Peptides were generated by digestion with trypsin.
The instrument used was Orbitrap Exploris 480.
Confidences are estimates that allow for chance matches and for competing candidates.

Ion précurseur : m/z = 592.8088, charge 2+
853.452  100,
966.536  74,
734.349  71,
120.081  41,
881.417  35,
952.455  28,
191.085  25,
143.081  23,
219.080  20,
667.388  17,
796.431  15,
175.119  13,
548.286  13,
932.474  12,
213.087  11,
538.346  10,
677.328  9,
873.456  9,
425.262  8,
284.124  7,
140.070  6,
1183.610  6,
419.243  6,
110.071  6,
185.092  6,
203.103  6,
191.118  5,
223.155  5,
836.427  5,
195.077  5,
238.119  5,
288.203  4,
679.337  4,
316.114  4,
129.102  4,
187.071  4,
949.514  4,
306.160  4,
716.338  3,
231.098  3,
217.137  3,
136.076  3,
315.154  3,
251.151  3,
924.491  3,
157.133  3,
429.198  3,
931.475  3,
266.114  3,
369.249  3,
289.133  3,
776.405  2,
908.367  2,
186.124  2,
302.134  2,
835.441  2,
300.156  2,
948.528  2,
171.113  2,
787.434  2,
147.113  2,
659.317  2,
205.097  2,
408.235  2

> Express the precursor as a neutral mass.
1183.603 Da, which is the difference m/z − 1.00728 multiplied by 2.

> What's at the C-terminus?
R, that is, arginine.

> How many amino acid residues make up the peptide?
It contains 10 residues.

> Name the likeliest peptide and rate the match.
SMLGEELHLR (almost certain)

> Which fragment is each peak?
m/z 110.071: imm. H
m/z 171.113: internal LG
m/z 175.119: y1
m/z 187.071: internal GE
m/z 191.085: a2
m/z 219.080: b2
m/z 223.155: internal LH-CO
m/z 251.151: internal LH
m/z 288.203: y2
m/z 300.156: internal LGE
m/z 316.114: internal GEE
m/z 408.235: y3-NH3
m/z 425.262: y3
m/z 429.198: internal LGEE
m/z 538.346: y4
m/z 667.388: y5
m/z 796.431: y6
m/z 835.441: y7-H2O
m/z 836.427: y7-NH3
m/z 853.452: y7
m/z 948.528: y8-H2O
m/z 949.514: y8-NH3
m/z 966.536: y8

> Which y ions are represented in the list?
y1, y2, y3, y4, y5, y6, y7 and y8.

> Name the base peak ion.
Assignment for m/z 853.452: y7, i.e. the last 7 residues (GEELHLR), charge 1+.